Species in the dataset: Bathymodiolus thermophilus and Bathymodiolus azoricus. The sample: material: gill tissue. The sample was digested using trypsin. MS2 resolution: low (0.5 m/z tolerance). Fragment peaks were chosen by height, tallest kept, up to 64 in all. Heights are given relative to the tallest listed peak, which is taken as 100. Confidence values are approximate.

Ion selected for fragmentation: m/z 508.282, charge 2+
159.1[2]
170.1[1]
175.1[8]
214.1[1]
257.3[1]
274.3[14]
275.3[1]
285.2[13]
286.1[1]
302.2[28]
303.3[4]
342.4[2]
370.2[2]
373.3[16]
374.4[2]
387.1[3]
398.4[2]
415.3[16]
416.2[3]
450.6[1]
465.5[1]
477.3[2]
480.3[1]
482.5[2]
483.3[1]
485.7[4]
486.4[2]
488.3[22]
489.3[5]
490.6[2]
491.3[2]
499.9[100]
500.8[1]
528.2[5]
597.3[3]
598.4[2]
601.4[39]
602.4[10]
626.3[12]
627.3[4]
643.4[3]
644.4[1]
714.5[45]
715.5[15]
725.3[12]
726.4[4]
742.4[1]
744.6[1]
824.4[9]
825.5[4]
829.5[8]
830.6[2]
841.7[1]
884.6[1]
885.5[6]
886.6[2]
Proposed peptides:
1) WDILDVVR [confident]
Modifications: none | Monoisotopic mass: 1014.5498 Da | Cleavages seen: 7 of 7 | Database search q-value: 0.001 | Stretches of unproven order: none
Assigned peaks:
175.1  y1
274.3  y2
285.2  b2-17
302.2  b2
373.3  y3
374.4  y3 M+1
415.3  b3
416.2  b3 M+1
488.3  y4
489.3  y4 M+1
528.2  b4
601.4  y5
602.4  y5 M+1
626.3  b5-17
627.3  b5-17 M+1
643.4  b5
644.4  b5 M+1
714.5  y6
715.5  y6 M+1
742.4  b6
829.5  y7
830.6  y7 M+1